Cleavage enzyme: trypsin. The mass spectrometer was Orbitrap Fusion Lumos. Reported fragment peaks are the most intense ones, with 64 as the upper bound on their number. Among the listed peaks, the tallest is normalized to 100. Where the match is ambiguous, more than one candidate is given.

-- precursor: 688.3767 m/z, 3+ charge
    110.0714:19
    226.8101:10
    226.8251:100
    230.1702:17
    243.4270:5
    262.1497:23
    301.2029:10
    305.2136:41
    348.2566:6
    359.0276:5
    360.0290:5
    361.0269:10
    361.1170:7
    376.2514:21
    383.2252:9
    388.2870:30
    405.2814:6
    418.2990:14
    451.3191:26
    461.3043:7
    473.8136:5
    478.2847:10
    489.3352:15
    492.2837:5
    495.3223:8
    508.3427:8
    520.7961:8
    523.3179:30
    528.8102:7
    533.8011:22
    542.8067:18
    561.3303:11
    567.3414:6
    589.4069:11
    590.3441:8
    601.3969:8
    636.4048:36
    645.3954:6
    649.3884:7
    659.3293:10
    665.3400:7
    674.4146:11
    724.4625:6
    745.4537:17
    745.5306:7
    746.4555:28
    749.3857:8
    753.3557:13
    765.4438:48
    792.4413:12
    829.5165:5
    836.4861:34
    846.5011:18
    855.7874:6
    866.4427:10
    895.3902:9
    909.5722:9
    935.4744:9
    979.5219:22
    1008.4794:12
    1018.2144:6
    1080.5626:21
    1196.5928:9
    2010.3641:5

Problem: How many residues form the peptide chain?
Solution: The peptide is 17 residues long.

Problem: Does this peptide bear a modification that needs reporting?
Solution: Yes, this peptide carries a TMTpro tag on the N-terminus.

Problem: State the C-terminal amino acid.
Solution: R, arginine.

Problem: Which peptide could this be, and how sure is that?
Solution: (+304.21)-QAGIATHTLIASAFDSR 0.95

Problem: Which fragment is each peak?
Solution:
mz,ion
305.2136,whole tag
262.1497,y2+
979.5219,y9+
533.8011,b8-H2O++
1080.5626,y10+
110.0714,H immonium
846.5011,b6+
542.8067,b8++
745.4537,b5+
753.3557,y7+
561.3303,b3+
674.4146,b4+
866.4427,y8+
590.3441,b9-H2O++
405.2814,a1+
492.2837,b7++

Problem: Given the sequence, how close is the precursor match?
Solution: m/z calculated: 688.3783. Resulting error: -2.4 ppm.

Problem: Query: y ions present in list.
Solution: y2, y7, y8, y9 and y10.

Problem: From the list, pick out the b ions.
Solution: b3, b4, b5, b6, b7 and b8.